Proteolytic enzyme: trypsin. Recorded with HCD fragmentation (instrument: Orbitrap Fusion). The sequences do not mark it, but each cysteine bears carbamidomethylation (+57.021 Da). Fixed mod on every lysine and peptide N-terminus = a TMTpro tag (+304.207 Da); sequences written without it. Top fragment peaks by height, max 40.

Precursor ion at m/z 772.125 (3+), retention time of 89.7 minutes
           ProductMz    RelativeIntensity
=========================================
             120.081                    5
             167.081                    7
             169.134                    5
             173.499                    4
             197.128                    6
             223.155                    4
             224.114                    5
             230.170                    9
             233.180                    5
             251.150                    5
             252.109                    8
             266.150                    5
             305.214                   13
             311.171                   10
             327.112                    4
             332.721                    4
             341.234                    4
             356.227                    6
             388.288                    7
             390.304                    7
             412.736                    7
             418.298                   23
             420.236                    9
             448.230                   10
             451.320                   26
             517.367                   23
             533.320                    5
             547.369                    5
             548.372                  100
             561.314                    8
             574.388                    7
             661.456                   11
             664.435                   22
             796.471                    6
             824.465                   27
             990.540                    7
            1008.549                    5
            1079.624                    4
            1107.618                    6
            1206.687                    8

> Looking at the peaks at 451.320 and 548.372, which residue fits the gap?
Peak-to-peak difference 97.052; matches proline (P), residue mass 97.053.

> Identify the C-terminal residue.
Residue: lysine (K).

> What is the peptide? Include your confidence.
{"IVFCPSVVPVNHLPK": "99%"}

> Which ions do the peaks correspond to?
120.081: immonium F, 169.134: internal VP-CO, 197.128: internal VP, 223.155: internal HL-CO, 224.114: internal NH-CO, 251.150: internal HL, 252.109: internal NH, 305.214: cleaved tag, 311.171: internal PVN, 390.304: a1+, 418.298: b1+, 448.230: internal PVNH, 451.320: y1+, 517.367: b2+, 548.372: y2+, 561.314: internal PVNHL, 661.456: y3+, 664.435: b3+, 796.471: a4+, 824.465: b4+, 990.540: b6-H2O+, 1008.549: b6+, 1079.624: a7+, 1107.618: b7+, 1206.687: b8+

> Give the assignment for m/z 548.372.
The ion y2+ gives the peak at m/z 548.372; it corresponds to the last 2 residues (PK), charge 1+.

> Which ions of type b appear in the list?
b1, b2, b3, b4, b6, b7 and b8.

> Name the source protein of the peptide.
von Willebrand factor A domain-containing protein 5A (Vwa5al1, D4A1U8), residues 745 to 759.

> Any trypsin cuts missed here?
No, none.